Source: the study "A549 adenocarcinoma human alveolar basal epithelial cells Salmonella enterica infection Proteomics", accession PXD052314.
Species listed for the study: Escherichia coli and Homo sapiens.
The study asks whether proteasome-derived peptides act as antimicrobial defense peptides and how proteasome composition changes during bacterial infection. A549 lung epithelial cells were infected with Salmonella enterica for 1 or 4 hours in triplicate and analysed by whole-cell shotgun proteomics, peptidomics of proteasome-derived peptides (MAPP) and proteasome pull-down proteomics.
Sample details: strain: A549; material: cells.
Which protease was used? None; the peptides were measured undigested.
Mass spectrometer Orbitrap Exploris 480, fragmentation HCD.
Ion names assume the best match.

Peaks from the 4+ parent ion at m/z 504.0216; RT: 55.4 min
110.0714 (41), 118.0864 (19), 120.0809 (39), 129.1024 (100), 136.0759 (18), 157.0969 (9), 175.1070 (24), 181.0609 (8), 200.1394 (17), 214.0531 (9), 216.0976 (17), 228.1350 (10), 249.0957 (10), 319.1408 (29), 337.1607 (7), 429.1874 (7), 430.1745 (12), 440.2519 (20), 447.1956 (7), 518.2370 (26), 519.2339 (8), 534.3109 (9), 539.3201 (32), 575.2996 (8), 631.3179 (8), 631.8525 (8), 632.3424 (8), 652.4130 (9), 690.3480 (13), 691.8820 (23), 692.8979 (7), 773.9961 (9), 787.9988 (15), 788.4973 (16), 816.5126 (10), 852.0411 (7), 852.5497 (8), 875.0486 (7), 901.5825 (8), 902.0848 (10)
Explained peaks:
m/z 110.0714: immonium H
m/z 539.3201: b5
m/z 319.1408: y2
m/z 518.2370: y4
m/z 691.8820: b13++
m/z 440.2519: b4
m/z 136.0759: immonium Y
m/z 430.1745: y3-NH3
m/z 534.3109: b10++
m/z 631.3179: y5
m/z 447.1956: y3
m/z 337.1607: internal-AQH
m/z 429.1874: y3-H2O
Ranking:
- KPDVVITEKGISDLAQHY (confidence 90%)
Elemental formula: C90H145N23O29
Mass error: -0.3 ppm
Intensity explained: 37%
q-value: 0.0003
Protein: T-complex protein 1 subunit gamma (CCT3, P49368)
Residues: 286-303
Organism: Homo sapiens
Residues the ladder does not order: K1-V4, I6-G10, I11-D13, H17-Y18